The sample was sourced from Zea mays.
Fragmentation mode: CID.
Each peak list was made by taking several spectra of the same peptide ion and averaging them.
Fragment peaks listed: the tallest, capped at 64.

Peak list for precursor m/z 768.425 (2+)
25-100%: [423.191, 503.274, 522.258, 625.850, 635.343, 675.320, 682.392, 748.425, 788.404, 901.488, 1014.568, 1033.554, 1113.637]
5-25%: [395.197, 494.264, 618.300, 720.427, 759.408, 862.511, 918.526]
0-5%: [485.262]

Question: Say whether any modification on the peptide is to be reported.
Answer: No, none to report.

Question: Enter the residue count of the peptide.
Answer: The peptide is 15 residues long.

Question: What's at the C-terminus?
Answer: Lysine (K).

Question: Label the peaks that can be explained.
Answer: {"y5": 503.27, "y6 +D": 618.30, "y7 +G": 675.32, "y8 +L": 788.40, "y9 +L": 901.49, "y10 +L": 1014.57, "y11 +V": 1113.64, "y12++ +H": 625.85, "y13++ +I": 682.39, "b4": 423.19, "b5 +V": 522.26, "b6 +L": 635.34, "b7 +L": 748.43, "b9 +LG": 918.53, "b10 +D": 1033.55, "y5-H2O": 485.26, "a4": 395.20, "a5": 494.26, "a7": 720.43, "precursor-H2O++": 759.41}

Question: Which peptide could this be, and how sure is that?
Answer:
1. GDIHVLLLGDPSTAK (99%)

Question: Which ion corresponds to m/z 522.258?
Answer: Ion b5 is the peak at m/z 522.258: the first 5 residues (GDIHV), charge 1+.